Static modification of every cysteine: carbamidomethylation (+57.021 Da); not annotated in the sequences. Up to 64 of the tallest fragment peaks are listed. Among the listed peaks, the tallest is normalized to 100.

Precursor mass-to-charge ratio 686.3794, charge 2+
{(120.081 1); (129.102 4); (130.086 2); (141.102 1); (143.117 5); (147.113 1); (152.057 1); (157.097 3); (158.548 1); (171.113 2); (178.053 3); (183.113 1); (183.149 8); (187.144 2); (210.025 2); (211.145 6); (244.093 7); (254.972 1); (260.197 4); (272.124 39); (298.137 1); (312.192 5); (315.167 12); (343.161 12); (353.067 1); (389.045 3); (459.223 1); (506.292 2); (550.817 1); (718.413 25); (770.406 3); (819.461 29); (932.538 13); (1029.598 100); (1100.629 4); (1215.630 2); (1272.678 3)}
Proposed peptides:
- VGDAPITPDFVLK, 0.99
PTMs: none
Elemental formula: C64H102N14O19
Theoretical neutral mass: 1370.7446 Da
Intensity explained: 90%
Taxon: Escherichia coli
Precursor neutral mass: 1370.744 Da
Residues the ladder does not order: P8-V11
Identified fragments: Imm-F = 120.081, a2 = 129.102, y1-NH3 = 130.086, y1 = 147.113, b2 = 157.097, int(PI-CO) = 183.149, int(PI) = 211.145, int(GDA) = 244.093, y2 = 260.197, b3 = 272.124, int(PIT) = 312.192, a4 = 315.167, b4 = 343.161, int(PDFV) = 459.223, y9-H2O(2+) = 506.292, y10(2+) = 550.817, y6 = 718.413, y7 = 819.461, y8 = 932.538, y9 = 1029.598, y10 = 1100.629, y12 = 1272.678

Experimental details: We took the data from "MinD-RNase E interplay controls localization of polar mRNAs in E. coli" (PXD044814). The sample derives from Escherichia coli. Minicells purified and lysed; anti-GFP pull-down of MS2-GFP-bound mRNA-protein complexes; on-bead trypsin digestion, C18 stage tips; nano-UPLC (Easy-nLC1000) 240-min gradient on Q Exactive Plus, HCD; MaxQuant/Perseus analysis. Recorded for this sample: strain: chi1488 (minicell-producing); material: minicells (cell poles); extract: anti-GFP pull-down of MS2-GFP-bound RNA, on-bead tryptic digest. Enzyme: trypsin. Note that the instrument was Q Exactive Plus. Fragments with a clear isotope pattern were recalculated as singly charged ions.